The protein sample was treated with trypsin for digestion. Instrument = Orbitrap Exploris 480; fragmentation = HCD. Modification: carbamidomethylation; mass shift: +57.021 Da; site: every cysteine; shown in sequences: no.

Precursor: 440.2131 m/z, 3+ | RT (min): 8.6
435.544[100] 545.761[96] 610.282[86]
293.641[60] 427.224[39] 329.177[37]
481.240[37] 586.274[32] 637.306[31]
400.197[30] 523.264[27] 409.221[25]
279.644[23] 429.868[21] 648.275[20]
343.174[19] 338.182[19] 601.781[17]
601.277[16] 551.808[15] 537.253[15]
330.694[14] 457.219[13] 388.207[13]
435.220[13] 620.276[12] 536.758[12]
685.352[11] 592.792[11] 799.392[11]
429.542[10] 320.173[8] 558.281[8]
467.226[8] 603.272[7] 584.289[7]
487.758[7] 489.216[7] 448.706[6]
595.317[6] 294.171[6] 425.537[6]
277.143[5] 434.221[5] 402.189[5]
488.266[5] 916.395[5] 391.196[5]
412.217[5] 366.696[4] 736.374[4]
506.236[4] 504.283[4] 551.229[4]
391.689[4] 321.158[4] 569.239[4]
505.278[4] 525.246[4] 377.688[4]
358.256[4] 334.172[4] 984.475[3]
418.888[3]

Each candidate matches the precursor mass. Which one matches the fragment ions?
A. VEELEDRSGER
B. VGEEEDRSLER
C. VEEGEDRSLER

Option C.

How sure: high, 99%
Marked peaks:
y4	504.283
y5^2	330.694
y6^2	388.207
y8^2	481.240
y9^2	545.761
y10^2	610.282
y9-H2O^2	536.758
y9-NH3^2	537.253
y10-H2O^2	601.277
y10-H2O^2+i	601.781